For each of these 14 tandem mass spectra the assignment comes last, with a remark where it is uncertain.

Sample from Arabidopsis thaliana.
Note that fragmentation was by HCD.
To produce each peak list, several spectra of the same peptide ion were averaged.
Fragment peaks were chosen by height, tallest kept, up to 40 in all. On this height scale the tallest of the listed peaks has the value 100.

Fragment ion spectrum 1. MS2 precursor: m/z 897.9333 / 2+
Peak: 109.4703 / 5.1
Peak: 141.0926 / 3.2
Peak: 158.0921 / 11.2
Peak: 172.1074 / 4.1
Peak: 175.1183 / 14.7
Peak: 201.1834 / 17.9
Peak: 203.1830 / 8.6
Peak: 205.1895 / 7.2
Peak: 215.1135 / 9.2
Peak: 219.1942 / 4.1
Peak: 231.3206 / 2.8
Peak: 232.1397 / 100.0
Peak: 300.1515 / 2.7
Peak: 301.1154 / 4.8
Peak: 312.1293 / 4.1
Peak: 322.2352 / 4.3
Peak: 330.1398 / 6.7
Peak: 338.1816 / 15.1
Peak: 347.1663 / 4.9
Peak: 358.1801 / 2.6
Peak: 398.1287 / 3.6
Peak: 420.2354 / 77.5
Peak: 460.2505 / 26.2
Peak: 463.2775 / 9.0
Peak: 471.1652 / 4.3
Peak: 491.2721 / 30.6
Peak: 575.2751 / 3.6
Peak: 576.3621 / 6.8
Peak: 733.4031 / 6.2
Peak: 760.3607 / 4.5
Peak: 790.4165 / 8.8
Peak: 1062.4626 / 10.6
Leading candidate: (itraq8)-DAIEGMNGQDLDGR
Probability correct: 99%
Modified residues: an iTRAQ 8-plex tag on the N-terminus | Calculated monoisotopic mass: 1793.8521 Da | Backbone bonds with an ion: 10 of 13 | Source protein: Glycine-rich RNA-binding protein 7 (RBG7, Q03250) | Location: 64-77
Peak identities:
y1-NH3: 158.09
y1: 175.12
y2-NH3: 215.11
y2: 232.14
int. IEG: 300.15
int. GQD: 301.12
y3-NH3: 330.14
y3: 347.17
b1: 420.24
y4: 460.25
a2: 463.28
b2: 491.27
y5: 575.28
a3: 576.36
b4: 733.40
y7: 760.36
b5: 790.42
y10: 1062.46

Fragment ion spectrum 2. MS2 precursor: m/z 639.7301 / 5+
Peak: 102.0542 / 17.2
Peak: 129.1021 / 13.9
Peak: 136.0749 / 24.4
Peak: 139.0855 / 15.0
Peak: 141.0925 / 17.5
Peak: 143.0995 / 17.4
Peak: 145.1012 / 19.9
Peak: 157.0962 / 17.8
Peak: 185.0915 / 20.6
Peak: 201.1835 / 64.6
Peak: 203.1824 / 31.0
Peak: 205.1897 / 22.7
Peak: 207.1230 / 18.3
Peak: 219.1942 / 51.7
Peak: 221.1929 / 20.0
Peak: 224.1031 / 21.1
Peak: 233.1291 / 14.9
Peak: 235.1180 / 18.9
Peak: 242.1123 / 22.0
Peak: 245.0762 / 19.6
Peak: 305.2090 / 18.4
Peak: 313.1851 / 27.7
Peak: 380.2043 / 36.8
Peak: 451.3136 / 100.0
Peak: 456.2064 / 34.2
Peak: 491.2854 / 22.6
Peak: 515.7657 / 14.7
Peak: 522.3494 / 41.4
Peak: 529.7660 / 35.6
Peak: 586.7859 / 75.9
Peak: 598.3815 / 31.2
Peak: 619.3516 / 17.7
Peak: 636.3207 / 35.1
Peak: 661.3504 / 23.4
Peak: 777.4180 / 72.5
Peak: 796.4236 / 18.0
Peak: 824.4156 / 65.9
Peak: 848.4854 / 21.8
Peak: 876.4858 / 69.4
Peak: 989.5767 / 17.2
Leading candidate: (itraq8)-NNAGYPHNVVFDEDEIPSGVDVAK(itraq8)
Probability correct: 90%
Modified residues: an iTRAQ 8-plex tag on the N-terminus and an iTRAQ 8-plex tag on K24 | Calculated monoisotopic mass: 3193.6141 Da | Backbone bonds with an ion: 7 of 23 | Source protein: Plastocyanin major isoform, chloroplastic (DRT112, P42699) | Location: 99-122
Peak identities:
imm. E: 102.05
imm. Y: 136.07
int. PSG-H2O: 224.10
int. PSG: 242.11
intact tag: 305.21
int. NVV: 313.19
y1: 451.31
int. PSGVD: 456.21
y2: 522.35
b7++: 529.77
b8++: 586.79
b9++: 636.32
b4: 661.35
a5: 796.42
b5: 824.42

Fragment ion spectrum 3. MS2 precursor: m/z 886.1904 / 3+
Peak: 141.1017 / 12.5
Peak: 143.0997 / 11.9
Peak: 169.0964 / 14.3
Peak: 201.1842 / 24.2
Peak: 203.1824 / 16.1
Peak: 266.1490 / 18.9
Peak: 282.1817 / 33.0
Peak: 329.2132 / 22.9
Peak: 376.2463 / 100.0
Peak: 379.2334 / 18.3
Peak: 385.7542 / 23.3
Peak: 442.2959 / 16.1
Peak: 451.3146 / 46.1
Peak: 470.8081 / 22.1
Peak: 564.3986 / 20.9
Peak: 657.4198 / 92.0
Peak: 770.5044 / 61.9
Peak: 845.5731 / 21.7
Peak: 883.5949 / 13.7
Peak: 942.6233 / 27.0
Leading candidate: (itraq8)-APIAILGAEIDQMSPPALLK(itraq8)
Probability correct: 90%
Modified residues: an iTRAQ 8-plex tag on the N-terminus and an iTRAQ 8-plex tag on K20 | Calculated monoisotopic mass: 2655.5495 Da | Backbone bonds with an ion: 8 of 19
Peak identities:
int. PA-CO: 141.10
int. PA: 169.10
int. PPA: 266.15
int. PIA: 282.18
b1: 376.25
int. PPAL: 379.23
y1: 451.31
y2: 564.40
b4: 657.42
b5: 770.50
y5: 845.57
b6: 883.59
y6: 942.62

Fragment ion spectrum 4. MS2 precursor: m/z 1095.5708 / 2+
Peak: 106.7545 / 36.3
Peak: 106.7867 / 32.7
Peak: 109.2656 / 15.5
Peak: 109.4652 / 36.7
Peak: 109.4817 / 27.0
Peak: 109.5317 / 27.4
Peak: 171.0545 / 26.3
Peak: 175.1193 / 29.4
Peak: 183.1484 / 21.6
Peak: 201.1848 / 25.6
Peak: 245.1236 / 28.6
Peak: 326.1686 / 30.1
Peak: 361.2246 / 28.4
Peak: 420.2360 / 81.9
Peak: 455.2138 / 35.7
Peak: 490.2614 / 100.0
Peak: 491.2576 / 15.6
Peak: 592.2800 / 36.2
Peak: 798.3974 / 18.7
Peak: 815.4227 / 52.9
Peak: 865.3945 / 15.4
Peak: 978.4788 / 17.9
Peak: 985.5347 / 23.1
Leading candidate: (itraq8)-N(deam)GDWSIVQGLPIDEVSR
Probability correct: 99%
Modified residues: an iTRAQ 8-plex tag on the N-terminus and deamidation on N1 | Calculated monoisotopic mass: 2189.1271 Da | Backbone bonds with an ion: 9 of 16 | Source protein: Malate dehydrogenase 1, cytoplasmic (MDH1, P93819) | Location: 294-310
Peak identities:
y1: 175.12
y2-NH3: 245.12
int. PID: 326.17
y3: 361.22
b1: 420.24
int. PIDE: 455.21
y4: 490.26
y4 M+1: 491.26
b3: 592.28
y7-NH3: 798.40
y7: 815.42
b5: 865.39
b6: 978.48
y9: 985.53

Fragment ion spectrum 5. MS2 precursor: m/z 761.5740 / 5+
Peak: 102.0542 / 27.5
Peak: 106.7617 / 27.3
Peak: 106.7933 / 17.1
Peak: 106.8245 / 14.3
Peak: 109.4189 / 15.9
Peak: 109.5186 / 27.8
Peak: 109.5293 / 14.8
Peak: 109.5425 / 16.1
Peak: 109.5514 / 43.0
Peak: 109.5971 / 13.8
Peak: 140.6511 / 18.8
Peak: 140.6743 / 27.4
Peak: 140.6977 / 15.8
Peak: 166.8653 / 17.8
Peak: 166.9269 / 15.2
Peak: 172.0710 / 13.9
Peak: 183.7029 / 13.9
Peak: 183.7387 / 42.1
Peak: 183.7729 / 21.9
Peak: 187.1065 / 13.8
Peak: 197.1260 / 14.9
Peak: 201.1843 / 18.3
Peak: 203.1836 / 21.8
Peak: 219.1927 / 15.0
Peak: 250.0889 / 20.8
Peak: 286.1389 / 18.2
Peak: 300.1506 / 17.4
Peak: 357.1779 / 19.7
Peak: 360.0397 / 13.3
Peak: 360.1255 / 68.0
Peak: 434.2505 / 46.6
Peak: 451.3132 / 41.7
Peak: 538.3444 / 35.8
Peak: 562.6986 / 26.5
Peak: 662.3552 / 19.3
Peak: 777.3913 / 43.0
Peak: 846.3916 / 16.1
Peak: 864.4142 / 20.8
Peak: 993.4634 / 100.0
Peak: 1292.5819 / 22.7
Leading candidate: (itraq8)-EVEDSELADVAAVSAGNNDEIGNMIAEAM(ox)SK(itraq8)
Probability correct: 45%
Next best: (itraq8)-EVEDSELADVAAVSAGNNDEIGNM(ox)IAEAMSK(itraq8) - 40%
Same sequence; the site is what is uncertain.
Source protein: Chaperonin 60 subunit beta 1, chloroplastic (CPN60B1, P21240) | Location: 192-222
Peak identities under the best match:
imm. E: 102.05
int. ADV: 286.14
int. LAD: 300.15
int. ADVA: 357.18
b1: 434.25
y1: 451.31
y2: 538.34
b3: 662.36
b4: 777.39
b5-H2O: 846.39
b5: 864.41
b6: 993.46
b9: 1292.58

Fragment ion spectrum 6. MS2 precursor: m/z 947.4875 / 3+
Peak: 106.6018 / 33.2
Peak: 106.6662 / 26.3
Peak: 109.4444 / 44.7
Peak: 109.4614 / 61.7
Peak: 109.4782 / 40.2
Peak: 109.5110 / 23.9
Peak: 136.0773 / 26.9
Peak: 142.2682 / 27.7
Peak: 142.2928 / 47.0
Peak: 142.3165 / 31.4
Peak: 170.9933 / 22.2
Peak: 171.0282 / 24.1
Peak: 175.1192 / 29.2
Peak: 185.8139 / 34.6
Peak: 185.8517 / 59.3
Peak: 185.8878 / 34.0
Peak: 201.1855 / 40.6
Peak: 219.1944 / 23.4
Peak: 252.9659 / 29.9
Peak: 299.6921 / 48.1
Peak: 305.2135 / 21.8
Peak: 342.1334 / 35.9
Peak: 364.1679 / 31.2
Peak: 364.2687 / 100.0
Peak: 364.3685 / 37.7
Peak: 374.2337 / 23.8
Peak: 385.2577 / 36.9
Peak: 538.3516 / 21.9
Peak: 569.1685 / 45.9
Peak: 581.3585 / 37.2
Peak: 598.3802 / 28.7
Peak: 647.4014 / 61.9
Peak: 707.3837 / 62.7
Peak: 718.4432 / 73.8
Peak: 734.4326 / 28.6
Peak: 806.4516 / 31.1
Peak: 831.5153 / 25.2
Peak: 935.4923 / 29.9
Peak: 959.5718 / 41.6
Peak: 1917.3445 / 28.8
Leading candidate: (itraq8)-SVSEVEAAAQQFNGYELDGRPLR
Probability correct: 90%
Modified residues: an iTRAQ 8-plex tag on the N-terminus | Calculated monoisotopic mass: 2839.4407 Da | Backbone bonds with an ion: 6 of 22 | Source protein: RNA-binding protein CP29B, chloroplastic (CP29B, Q9ZUU4) | Location: 141-163
Peak identities:
imm. Y: 136.08
y1: 175.12
y5++: 299.69
intact tag: 305.21
y3: 385.26
y5-NH3: 581.36
y5: 598.38
b4: 707.38
b5: 806.45
b6: 935.49

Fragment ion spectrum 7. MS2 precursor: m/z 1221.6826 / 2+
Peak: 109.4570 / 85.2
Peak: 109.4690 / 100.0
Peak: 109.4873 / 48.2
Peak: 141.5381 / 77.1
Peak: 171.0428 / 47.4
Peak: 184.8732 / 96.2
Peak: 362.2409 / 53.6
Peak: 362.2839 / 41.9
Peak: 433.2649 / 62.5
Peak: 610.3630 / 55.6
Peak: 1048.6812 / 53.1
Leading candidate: (itraq8)-QLEDALTGM(ox)DLVIIPAGIPR
Probability correct: 60%
Peak identities:
b1: 433.26
y6: 610.36
y10: 1048.68

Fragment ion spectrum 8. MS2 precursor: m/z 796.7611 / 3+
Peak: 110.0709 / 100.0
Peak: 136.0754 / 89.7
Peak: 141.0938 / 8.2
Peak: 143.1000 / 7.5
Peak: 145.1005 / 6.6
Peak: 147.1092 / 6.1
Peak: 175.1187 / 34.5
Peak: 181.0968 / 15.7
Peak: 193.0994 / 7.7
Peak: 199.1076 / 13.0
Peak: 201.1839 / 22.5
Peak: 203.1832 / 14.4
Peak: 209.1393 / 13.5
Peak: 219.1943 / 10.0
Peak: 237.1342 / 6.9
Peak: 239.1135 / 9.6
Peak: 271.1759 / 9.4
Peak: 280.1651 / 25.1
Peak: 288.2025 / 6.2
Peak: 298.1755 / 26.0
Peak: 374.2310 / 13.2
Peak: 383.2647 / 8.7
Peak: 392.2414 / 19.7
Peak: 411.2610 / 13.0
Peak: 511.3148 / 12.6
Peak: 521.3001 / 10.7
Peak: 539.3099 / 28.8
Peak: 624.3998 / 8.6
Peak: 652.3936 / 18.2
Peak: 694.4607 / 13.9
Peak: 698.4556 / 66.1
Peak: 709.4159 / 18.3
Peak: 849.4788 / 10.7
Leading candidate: (itraq8)-SFIGM(ox)GYYNTHVPTVILR
Probability correct: 90%
Modified residues: an iTRAQ 8-plex tag on the N-terminus and oxidation on M5 | Calculated monoisotopic mass: 2387.2614 Da | Backbone bonds with an ion: 7 of 17 | Source protein: Glycine dehydrogenase (decarboxylating) 1, mitochondrial (GLDP1, Q94B78) | Location: 150-167
Peak identities:
imm. H: 110.07
imm. Y: 136.08
y1: 175.12
int. PT-H2O: 181.10
int. PT: 199.11
int. HV-CO: 209.14
int. HV: 237.13
int. TH: 239.11
y2-NH3: 271.18
int. VPT-H2O: 280.17
y2: 288.20
int. VPT: 298.18
b1: 392.24
int. PTVI: 411.26
a2: 511.31
b2-H2O: 521.30
b2: 539.31
a3: 624.40
b3: 652.39
y6: 698.46
b4: 709.42
b6-CH4SO: 849.48

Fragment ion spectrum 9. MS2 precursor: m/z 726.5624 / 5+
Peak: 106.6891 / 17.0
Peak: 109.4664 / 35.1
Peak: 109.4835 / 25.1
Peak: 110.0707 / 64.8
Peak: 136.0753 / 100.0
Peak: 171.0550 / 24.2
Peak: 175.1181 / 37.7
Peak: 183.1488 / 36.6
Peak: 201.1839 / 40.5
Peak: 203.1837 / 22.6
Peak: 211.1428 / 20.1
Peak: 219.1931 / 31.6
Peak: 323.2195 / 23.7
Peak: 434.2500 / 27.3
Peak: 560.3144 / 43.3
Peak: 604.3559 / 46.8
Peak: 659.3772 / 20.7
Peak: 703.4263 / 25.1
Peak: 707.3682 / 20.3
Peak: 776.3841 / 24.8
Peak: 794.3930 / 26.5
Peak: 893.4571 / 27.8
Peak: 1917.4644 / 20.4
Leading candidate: (itraq8)-GMVDSVFQAPMGTGTHHAVLSSYEYVSQGLR
Probability correct: 60%
Peak identities:
imm. H: 110.07
imm. Y: 136.08
y1: 175.12
y5: 560.31
y6: 659.38
b4: 707.37
b5-H2O: 776.38
b5: 794.39
b6: 893.46

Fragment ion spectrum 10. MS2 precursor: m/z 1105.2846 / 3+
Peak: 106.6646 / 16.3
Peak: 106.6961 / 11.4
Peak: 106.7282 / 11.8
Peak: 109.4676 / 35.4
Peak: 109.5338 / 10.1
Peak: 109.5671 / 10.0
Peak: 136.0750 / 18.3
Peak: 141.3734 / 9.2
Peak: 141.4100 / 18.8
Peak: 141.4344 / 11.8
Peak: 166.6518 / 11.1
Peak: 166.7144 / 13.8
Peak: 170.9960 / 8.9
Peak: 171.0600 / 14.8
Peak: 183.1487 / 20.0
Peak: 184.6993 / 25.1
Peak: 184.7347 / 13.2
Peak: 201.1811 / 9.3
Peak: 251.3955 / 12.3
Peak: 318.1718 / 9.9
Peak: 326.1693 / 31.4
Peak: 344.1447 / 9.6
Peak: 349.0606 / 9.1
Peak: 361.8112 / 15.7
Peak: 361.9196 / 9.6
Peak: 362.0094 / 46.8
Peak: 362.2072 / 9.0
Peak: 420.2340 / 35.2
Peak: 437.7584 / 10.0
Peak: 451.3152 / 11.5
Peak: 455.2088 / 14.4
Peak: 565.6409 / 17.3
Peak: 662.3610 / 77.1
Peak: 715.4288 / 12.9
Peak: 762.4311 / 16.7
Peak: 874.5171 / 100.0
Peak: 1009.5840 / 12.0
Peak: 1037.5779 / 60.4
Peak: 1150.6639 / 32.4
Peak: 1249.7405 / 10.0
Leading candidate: (itraq8)-DIEVLYLVEPIDEVAIQNLQTYK(itraq8)
Probability correct: 90%
Modified residues: an iTRAQ 8-plex tag on the N-terminus and an iTRAQ 8-plex tag on K23 | Calculated monoisotopic mass: 3312.8318 Da | Backbone bonds with an ion: 8 of 22 | Source protein: Heat shock protein 90-5, chloroplastic (HSP90-5, Q9SIF2) | Location: 558-580
Peak identities:
imm. Y: 136.08
int. VEP: 326.17
int. DEV: 344.14
b1: 420.23
y1: 451.32
int. EPID: 455.21
b3: 662.36
y3: 715.43
b5: 874.52
a6: 1009.58
b6: 1037.58
b7: 1150.66
b8: 1249.74

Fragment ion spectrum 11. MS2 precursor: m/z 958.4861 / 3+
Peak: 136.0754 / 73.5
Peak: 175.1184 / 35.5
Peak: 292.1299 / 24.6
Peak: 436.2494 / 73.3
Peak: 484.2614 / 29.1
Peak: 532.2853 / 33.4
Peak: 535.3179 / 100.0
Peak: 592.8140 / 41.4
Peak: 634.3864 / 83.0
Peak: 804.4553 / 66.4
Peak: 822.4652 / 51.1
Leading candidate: (itraq8)-MVVSTYQAASGAGAAAMEELVQQTR
Probability correct: 90%
Modified residues: an iTRAQ 8-plex tag on the N-terminus | Calculated monoisotopic mass: 2872.4366 Da | Backbone bonds with an ion: 6 of 24
Peak identities:
imm. Y: 136.08
y1: 175.12
int. YQ: 292.13
b1: 436.25
y4: 532.29
b2: 535.32
b3: 634.39
b5-H2O: 804.46
b5: 822.47

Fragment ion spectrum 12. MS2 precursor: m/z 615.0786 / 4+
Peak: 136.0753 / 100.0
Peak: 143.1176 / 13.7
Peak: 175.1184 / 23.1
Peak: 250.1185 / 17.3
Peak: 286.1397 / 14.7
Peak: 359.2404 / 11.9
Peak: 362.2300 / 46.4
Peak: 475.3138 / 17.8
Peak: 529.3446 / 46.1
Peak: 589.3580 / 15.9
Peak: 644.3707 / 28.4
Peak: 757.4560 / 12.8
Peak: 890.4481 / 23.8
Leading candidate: (itraq8)-GINEDGINYYSGLIDGLIAR
Probability correct: 90%
Modified residues: an iTRAQ 8-plex tag on the N-terminus | Calculated monoisotopic mass: 2456.2854 Da | Backbone bonds with an ion: 9 of 19 | Source protein: Myrosinase 2 (TGG2, Q9C5C2) | Location: 142-161
Peak identities:
imm. Y: 136.08
y1: 175.12
int. DGI: 286.14
y3: 359.24
b1: 362.23
b2: 475.31
y5: 529.34
b3: 589.36
y6: 644.37
y7: 757.46
b6: 890.45

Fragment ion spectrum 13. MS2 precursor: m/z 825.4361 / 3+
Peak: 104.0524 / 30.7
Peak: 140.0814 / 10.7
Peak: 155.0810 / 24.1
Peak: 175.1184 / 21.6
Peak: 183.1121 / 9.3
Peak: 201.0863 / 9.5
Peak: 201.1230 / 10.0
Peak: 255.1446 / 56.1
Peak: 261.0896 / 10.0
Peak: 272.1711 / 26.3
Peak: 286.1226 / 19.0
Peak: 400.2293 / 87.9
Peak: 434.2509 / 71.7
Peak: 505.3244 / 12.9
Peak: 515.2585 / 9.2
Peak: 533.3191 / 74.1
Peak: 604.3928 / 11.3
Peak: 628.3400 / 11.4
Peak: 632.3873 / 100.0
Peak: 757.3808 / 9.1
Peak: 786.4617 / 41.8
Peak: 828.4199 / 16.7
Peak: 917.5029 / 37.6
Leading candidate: (itraq8)-EVVPGMIVTGMEVAEIDGAPR
Probability correct: 99%
Modified residues: an iTRAQ 8-plex tag on the N-terminus | Calculated monoisotopic mass: 2473.2863 Da | Backbone bonds with an ion: 12 of 20 | Source protein: Thiamine thiazole synthase, chloroplastic (THI1, Q38814) | Location: 275-295
Peak identities:
imm. M: 104.05
int. PG: 155.08
y1: 175.12
int. VT-H2O: 183.11
int. AE: 201.09
int. VT: 201.12
y2-NH3: 255.14
int. ME: 261.09
y2: 272.17
int. PGM: 286.12
y4: 400.23
b1: 434.25
a2: 505.32
y5: 515.26
b2: 533.32
a3: 604.39
y6: 628.34
b3: 632.39
y7: 757.38
b5: 786.46
y8: 828.42
b6: 917.50

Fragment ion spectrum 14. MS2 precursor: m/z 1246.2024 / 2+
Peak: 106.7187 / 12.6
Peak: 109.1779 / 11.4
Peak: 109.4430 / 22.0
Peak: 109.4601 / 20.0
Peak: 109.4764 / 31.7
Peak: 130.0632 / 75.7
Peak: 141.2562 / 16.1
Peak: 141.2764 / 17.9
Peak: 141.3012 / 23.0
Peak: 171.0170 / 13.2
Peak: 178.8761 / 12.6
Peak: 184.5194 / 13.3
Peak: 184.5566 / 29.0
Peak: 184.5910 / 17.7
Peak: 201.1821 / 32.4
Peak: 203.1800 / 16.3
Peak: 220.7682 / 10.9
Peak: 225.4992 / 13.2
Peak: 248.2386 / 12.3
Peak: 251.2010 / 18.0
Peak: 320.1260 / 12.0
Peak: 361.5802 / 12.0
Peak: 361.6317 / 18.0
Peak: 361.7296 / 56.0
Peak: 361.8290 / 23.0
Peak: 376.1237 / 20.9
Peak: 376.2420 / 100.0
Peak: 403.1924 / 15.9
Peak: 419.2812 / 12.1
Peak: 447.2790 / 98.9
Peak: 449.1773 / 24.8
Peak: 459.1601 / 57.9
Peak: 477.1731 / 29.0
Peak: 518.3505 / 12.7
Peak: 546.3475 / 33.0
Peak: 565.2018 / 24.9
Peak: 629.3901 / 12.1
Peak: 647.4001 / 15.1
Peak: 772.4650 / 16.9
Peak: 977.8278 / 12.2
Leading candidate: (itraq8)-AAVTPAFAPAYAGINGLGVSLAR
Probability correct: 60%
Peak identities:
b1: 376.24
int. APAY: 403.19
a2: 419.28
b2: 447.28
a3: 518.35
b3: 546.35
b4-H2O: 629.39
b4: 647.40
y8: 772.47